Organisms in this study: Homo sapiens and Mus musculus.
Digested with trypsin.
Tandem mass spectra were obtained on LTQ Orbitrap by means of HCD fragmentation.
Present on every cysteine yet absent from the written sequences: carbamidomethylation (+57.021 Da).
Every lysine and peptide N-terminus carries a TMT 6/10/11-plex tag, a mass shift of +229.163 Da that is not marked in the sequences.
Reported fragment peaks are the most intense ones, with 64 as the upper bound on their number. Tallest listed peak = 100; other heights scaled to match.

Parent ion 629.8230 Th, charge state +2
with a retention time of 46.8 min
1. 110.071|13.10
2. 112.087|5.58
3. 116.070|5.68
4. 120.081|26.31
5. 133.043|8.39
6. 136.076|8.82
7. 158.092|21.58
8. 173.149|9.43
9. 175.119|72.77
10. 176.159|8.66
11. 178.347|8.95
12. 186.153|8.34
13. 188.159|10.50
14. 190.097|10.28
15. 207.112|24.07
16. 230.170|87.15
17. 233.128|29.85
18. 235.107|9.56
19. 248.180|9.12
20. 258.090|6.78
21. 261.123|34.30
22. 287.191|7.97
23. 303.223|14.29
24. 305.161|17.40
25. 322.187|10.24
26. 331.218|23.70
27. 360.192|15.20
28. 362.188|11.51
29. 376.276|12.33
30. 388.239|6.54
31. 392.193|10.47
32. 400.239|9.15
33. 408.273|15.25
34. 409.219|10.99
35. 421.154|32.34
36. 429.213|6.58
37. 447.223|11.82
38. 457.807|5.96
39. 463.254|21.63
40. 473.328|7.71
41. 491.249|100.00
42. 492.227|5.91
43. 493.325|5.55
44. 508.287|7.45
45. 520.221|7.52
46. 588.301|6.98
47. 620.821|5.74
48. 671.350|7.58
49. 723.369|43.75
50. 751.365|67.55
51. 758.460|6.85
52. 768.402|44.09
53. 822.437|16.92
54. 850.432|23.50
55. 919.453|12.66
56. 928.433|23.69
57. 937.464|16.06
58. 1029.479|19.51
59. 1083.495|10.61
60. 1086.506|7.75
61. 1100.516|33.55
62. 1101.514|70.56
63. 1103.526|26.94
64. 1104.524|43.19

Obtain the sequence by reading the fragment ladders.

Taking the precursor at m/z 629.8230 with its charge of 2+, we get a neutral mass of 1257.631 Da.

With water plus a proton (19.018) as the starting point, the y ladder from the C-terminus reads:
y1 175.119: +156.101 = R
y2 322.187: +147.068 = F
y3 409.219: +87.032 = S
y4 508.287: +99.068 = V
y5 671.350: +163.063 = Y
y6 768.402: +97.052 = P
y7 928.433: +160.031 = C(+57.02)
From the last y ion up to MH+: 330.21 = T with the terminal +229.16

b ladder as read from the N-terminus, with a proton (1.007) as the base:
b1 331.218: +330.211 = T with the terminal +229.16
b2 491.249: +160.031 = C(+57.02)
b3 588.301: +97.052 = P
b4 751.365: +163.064 = Y
b5 850.432: +99.067 = V
b6 937.464: +87.032 = S
Last b ion to whole peptide (MH+, less water): 303.16 = a gap that fits F + R (order open)

The peptide TCPYVSFR is the match, with a theoretical mass of 1257.638 Da.

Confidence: very strong
Peaks accounted for: 112.09 immonium R-NH3; 120.08 immonium F; 133.04 immonium C(cam); 136.08 immonium Y; 158.09 y1-NH3; 175.12 y1; 207.11 internal SF-CO; 230.17 whole tag; 233.13 internal PY-CO; 235.11 internal SF; 258.09 internal CP; 261.12 internal PY; 303.22 a1; 305.16 y2-NH3; 322.19 y2; 331.22 b1; 360.19 internal PYV; 392.19 y3-NH3; 409.22 y3; 421.15 internal CPY; 447.22 internal PYVS; 463.25 a2; 491.25 b2; 508.29 y4; 520.22 internal CPYV; 588.30 b3; 620.82 p-H2O++; 671.35 y5; 723.37 a4; 751.37 b4; 768.40 y6; 822.44 a5; 850.43 b5; 919.45 b6-H2O; 928.43 y7; 937.46 b6